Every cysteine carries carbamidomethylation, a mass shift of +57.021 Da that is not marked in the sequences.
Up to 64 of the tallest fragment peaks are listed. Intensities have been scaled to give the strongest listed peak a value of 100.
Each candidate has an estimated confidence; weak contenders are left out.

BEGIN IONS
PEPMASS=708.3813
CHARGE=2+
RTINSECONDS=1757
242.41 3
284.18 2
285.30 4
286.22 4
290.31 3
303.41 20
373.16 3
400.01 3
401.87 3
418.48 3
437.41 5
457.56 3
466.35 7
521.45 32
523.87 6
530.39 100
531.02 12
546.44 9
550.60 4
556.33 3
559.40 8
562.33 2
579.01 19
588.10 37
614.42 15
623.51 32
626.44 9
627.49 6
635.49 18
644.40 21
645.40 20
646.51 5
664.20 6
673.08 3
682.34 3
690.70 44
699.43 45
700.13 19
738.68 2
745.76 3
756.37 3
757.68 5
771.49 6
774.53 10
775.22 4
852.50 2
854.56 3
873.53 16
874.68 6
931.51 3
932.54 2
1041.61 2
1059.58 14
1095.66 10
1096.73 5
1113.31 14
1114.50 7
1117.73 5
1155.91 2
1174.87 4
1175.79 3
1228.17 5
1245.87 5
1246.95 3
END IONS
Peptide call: AVAN(deam)GEVEVKDRK, 99%
PTMs: deamidation on N4; Calculated monoisotopic mass: 1414.7416 Da; Error: +4.5 ppm; Share of listed intensity explained: 65%; Bonds covered: 10 of 12; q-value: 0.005; Precursor neutral mass: 1414.748 Da; Order not shown by the fragments: G5-E6, K10-D11
Ion assignments:
303.41 y2
546.44 y4
774.53 y6
873.53 y7
437.41 y7²⁺
1059.58 y9
530.39 y9²⁺
588.10 y10²⁺
623.51 y11²⁺
673.08 y12²⁺
771.49 b8
1113.31 b11
635.49 b12²⁺
285.30 y2-H2O
286.22 y2-NH3
756.37 y6-H2O
1041.61 y9-H2O
521.45 y9-H2O²⁺
579.01 y10-H2O²⁺
852.50 b9-H2O
1095.66 b11-H2O
626.44 b12-H2O²⁺
614.42 y11-H2O²⁺ or a7
699.43 precursor-H2O²⁺
874.68 y7 isotope
1096.73 b11-H2O isotope
1114.50 b11 isotope

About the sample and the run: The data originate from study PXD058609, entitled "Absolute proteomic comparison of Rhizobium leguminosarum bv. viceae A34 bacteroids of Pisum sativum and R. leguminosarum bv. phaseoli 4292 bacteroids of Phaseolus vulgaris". Recorded for this sample: material: root nodule bacteroids. The peptides come from proteins digested with trypsin. Acquired on LTQ Orbitrap with CID. The fragment scans are low resolution (about ±0.5 m/z).